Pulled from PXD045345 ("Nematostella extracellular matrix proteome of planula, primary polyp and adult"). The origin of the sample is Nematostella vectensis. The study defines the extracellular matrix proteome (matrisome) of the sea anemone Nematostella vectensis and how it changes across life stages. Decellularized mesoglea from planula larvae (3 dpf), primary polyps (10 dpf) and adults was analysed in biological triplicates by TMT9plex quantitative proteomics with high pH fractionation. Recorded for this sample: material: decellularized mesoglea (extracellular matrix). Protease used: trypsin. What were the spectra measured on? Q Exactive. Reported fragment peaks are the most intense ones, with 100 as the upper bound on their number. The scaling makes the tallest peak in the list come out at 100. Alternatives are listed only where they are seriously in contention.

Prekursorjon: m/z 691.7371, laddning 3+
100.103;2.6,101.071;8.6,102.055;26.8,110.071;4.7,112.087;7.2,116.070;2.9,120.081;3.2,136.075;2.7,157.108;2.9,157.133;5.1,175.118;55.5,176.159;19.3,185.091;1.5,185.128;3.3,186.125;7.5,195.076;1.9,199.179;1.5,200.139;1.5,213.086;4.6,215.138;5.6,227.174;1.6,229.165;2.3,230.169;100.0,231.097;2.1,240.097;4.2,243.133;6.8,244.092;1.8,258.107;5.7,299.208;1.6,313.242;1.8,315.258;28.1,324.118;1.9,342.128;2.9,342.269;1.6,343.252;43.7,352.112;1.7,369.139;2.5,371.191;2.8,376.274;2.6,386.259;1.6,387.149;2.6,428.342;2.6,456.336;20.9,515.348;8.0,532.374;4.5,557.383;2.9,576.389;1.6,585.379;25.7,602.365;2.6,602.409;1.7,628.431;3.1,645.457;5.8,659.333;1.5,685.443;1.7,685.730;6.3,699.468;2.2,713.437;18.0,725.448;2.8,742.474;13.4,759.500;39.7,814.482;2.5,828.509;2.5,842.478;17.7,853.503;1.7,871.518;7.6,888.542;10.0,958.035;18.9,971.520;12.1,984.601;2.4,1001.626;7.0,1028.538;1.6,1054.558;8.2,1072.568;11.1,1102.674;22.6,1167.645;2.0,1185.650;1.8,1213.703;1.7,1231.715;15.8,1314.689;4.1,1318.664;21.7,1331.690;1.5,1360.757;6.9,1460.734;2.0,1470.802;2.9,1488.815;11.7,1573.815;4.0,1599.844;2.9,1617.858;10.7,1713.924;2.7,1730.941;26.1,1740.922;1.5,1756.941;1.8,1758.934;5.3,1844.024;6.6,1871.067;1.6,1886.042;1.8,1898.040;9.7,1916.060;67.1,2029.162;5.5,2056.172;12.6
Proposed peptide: [TMT6plex]-ILEQEETIENLK[TMT6plex]R
Certainty: very strong
Precursor mass error: +0.6 ppm; Cleavages seen: 12 of 12; Organism: Nematostella vectensis
Assignments: y1 at 175.118; y2 at 532.374; y3 at 645.457; y4 at 759.500; y5 at 888.542; y6 at 1001.626; y7 at 1102.674; y8 at 1231.715; y9 at 1360.757; y10 at 1488.815; y11 at 1617.858; y12 at 1730.941; b1 at 343.252; b2 at 456.336; b3 at 585.379; b4 at 713.437; b5 at 842.478; b6 at 971.520; b7 at 1072.568; b8 at 1185.650; b9 at 1314.689; y1-H2O at 157.108; y2-NH3 at 515.348; y3-NH3 at 628.431; y4-NH3 at 742.474; y5-NH3 at 871.518; y6-NH3 at 984.601; y8-H2O at 1213.703; y10-H2O at 1470.802; y11-H2O at 1599.844; y12-NH3 at 1713.924; b7-H2O at 1054.558; b8-H2O at 1167.645; a1 at 315.258; a2 at 428.342; a3 at 557.383; a4 at 685.443; a5 at 814.482; precursor-H2O^3+ at 685.730; internal-ET-H2O at 213.086; internal-TI at 215.138; internal-ET at 231.097; internal-EQ-H2O at 240.097; internal-LE at 243.133; internal-EN at 244.092; internal-EQ at 258.107; internal-EQE-H2O at 369.139; internal-LEQ at 371.191; internal-EQE at 387.149; imm Q at 101.071; imm E at 102.055; imm R-NH3 at 112.087; whole tag at 230.169